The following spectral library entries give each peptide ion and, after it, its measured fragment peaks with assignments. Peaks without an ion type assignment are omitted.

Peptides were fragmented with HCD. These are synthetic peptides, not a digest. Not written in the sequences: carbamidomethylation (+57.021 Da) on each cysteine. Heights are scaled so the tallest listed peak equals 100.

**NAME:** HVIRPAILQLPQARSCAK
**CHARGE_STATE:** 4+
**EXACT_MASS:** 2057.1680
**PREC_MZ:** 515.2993
mass | abundance | Ion
:-: | :-: | :-:
110.071 | 78 | imm(H)
129.102 | 60 | y1-H2O
130.086 | 19 | y1-NH3
147.113 | 35 | y1
209.140 | 53 | a2
226.118 | 9 | int PQ
237.134 | 38 | b2
242.149 | 11 | int LQ
253.663 | 11 | b4 2+
394.251 | 15 | b7 2+
450.721 | 12 | y8-NH3 2+
450.793 | 31 | b8 2+
459.235 | 59 | y8 2+
511.042 | 10 | parent-NH3 4+
511.291 | 8 | parent-NH3 4+ iso1
571.289 | 10 | y10-NH3 2+
579.805 | 11 | y10 2+
608.021 | 100 | y16 3+
614.349 | 14 | b16 3+
636.341 | 9 | y11 2+
638.025 | 9 | b17 3+
641.044 | 88 | y17 3+
675.330 | 8 | y6-NH3
692.348 | 11 | y6
776.932 | 10 | y14 2+
787.498 | 13 | b7
820.409 | 10 | y7
899.450 | 7 | y8-H2O
900.573 | 11 | b8
917.462 | 68 | y8
1028.634 | 13 | b9
1030.542 | 9 | y9
Estimated confidence: secure

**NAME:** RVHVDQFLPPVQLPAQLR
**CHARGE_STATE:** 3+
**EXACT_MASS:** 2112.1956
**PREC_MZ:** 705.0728
mass | abundance | Ion
:-: | :-: | :-:
120.081 | 11 | b2-NH3 2+
175.118 | 2 | y1
292.678 | 1 | y5 2+
294.180 | 3 | int PPV
368.198 | 12 | b6 2+
422.240 | 4 | int PPVQ
441.732 | 27 | b7 2+
498.275 | 9 | b8 2+
511.310 | 4 | y9 2+
535.325 | 2 | int PPVQL
546.801 | 5 | b9 2+
551.320 | 1 | y10-NH3 2+
559.838 | 100 | y10 2+
584.352 | 14 | y5
595.328 | 1 | b10 2+
607.331 | 4 | b5
697.442 | 5 | y6
708.888 | 3 | b12 2+
735.389 | 5 | b6
825.495 | 8 | y7
854.463 | 1 | a7
882.458 | 11 | b7
924.554 | 2 | y8
967.548 | 11 | a8
995.542 | 44 | b8
1021.614 | 14 | y9
1118.668 | 31 | y10
1288.705 | 1 | b11
Estimated confidence: secure

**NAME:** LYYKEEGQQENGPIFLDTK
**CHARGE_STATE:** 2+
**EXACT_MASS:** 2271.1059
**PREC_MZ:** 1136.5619
mass | abundance | Ion
:-: | :-: | :-:
120.081 | 15 | imm(F)
129.102 | 100 | y1-H2O
130.086 | 9 | y1-NH3
136.076 | 67 | imm(Y)
147.113 | 19 | y1
155.081 | 5 | int GP
183.149 | 20 | int PI-CO
186.087 | 6 | int GQ
211.144 | 8 | int PI
229.118 | 5 | int LD
230.149 | 15 | y2-H2O
233.165 | 15 | int IF-CO
240.134 | 9 | int KE-H2O
248.160 | 70 | y2
249.160 | 70 | a2
258.109 | 6 | int QE
258.145 | 5 | int KE
261.160 | 8 | int IF
268.166 | 5 | int GPI
269.124 | 5 | int NGP
277.154 | 47 | b2
292.165 | 39 | int YK
297.120 | 10 | int EGQ-H2O
315.130 | 7 | int EGQ
345.176 | 10 | y3-H2O
358.212 | 10 | int PIF
363.187 | 32 | y3
376.187 | 9 | int FLD
403.199 | 6 | int YKE-H2O
421.208 | 8 | int YKE
440.218 | 5 | b3
443.191 | 5 | int EGQQ
476.273 | 22 | y4
584.274 | 5 | int YYKE
586.325 | 9 | int PIFLD
605.331 | 5 | y5-H2O
623.341 | 35 | y5
679.344 | 13 | b5-H2O
697.352 | 17 | b5
826.399 | 8 | b6
833.486 | 13 | y7
890.508 | 19 | y8
1004.547 | 7 | y9
Estimated confidence: secure